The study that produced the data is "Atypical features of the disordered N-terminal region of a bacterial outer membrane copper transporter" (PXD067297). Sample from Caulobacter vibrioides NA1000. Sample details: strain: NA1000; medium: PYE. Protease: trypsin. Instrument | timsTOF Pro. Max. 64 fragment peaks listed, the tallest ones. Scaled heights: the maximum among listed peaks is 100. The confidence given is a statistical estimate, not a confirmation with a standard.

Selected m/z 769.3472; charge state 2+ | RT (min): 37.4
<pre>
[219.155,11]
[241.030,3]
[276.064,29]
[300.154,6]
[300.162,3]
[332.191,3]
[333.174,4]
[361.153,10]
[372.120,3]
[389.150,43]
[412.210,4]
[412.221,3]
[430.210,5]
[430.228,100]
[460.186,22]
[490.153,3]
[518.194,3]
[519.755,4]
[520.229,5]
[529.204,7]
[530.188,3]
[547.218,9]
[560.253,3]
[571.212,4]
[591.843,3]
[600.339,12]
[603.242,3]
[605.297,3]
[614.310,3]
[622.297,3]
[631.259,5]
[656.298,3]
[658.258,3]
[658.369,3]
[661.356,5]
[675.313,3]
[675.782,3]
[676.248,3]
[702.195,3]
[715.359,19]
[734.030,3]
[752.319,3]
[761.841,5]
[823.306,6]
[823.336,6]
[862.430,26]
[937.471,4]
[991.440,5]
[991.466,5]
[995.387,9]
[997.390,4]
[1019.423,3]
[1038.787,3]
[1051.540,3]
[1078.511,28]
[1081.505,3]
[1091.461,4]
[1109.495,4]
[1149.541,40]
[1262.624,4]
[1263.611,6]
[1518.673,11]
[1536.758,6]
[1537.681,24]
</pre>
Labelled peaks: b2 (276.064) | internal DIA (300.154) | y3 (333.174) | a3 (361.153) | b3 (389.150) | y4-H2O (412.221) | y4 (430.228) | b4 (460.186) | b5-H2O (529.204) | b5 (547.218) | y6 (600.339) | b6-H2O (658.258) | b6 (676.248) | y7 (715.359) | b7 (823.336) | y8 (862.430) | y9 (991.466) | b9 (995.387) | y10 (1078.511) | y11 (1149.541) | y12 (1262.624) | p (1537.681)
Peptide: C[Carbamidomethyl]DIASEFDGIPDAK - very strong
Precursor error: +2.1 ppm
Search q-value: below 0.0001
From protein: Glycosyltransferase family 1 protein (CCNA_03922, A0A0H3J1H3)
Order not fixed by the main ion series: C1-D2, D12-K14